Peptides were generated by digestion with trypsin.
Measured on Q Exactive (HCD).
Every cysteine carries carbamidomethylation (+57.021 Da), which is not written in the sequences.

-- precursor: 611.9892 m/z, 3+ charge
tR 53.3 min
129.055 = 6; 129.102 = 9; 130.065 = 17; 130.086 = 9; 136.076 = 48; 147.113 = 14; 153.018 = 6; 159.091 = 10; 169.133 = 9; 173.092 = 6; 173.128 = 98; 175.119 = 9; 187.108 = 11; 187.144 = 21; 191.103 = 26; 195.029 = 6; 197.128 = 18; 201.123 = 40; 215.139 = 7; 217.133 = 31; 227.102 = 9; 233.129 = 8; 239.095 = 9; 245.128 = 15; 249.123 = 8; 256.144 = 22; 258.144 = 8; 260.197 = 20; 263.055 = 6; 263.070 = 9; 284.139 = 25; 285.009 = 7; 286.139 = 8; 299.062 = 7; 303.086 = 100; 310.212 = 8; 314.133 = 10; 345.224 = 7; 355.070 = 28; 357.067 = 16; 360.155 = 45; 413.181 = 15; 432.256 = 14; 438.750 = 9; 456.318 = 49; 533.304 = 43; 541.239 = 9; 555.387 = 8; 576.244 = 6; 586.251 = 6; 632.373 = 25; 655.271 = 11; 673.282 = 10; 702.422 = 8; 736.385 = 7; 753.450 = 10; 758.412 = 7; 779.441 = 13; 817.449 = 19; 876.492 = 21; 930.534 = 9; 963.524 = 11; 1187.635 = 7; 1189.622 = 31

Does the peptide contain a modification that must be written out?
Yes, the peptide is modified: oxidation on M10.

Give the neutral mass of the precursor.
1832.946 Da, which is the difference m/z − 1.00728 multiplied by 3.

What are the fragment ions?
- y1, 147.11
- y2, 260.20
- y4, 456.32
- y5, 555.39
- y6, 702.42
- y7, 817.45
- y8, 930.53
- y10, 1187.64
- b2, 201.12
- y1-H2O, 129.10
- y1-NH3, 130.09
- y7-CH4SO, 753.45
- a2, 173.13
- internal PVL, 310.21
- internal PWE, 413.18
- internal PWEQ, 541.24
- internal YPWE, 576.24
- imm Y, 136.08
- imm W, 159.09

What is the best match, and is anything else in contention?
SIYPWEQLDM[Oxidation]VPVLK
Conf.: very high

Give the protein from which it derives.
S-adenosylmethionine synthase (metK, B5Y952, Coprothermobacter proteolyticus), residues 378 to 392.